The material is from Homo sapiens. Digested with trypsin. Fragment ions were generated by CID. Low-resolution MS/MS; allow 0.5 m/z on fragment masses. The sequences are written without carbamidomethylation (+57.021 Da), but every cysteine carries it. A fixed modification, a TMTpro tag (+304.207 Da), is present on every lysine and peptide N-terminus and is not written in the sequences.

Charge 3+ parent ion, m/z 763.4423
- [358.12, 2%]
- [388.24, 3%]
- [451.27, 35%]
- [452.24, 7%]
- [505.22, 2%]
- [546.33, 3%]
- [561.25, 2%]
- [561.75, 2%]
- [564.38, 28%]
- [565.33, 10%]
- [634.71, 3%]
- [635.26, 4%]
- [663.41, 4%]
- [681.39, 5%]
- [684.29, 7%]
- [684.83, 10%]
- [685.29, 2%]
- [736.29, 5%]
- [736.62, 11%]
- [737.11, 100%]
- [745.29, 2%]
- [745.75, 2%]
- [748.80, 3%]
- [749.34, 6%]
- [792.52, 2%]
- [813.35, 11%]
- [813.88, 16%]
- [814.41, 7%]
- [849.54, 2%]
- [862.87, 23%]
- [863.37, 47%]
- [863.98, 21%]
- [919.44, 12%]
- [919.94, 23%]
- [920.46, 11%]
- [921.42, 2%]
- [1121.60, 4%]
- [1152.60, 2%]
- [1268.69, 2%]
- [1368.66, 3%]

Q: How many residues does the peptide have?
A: Number of residues: 14.

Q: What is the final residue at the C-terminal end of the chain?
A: The residue is lysine (K).

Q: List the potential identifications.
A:
1) QINSFQVFVEEVLK (prob. 0.99)

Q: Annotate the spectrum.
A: 863.37 = b12++ | 451.27 = y1 | 564.38 = y2 | 813.88 = b11++ | 919.44 = b13++ | 565.33 = y2 isotope | 684.83 = b9++ | 452.24 = y1 isotope | 1121.60 = b7 | 663.41 = y3 | 748.80 = b10++ | 634.71 = b8++ | 561.25 = b7++ | 1268.69 = b8 | 792.52 = y4

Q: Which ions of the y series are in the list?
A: y1, y2, y3 and y4.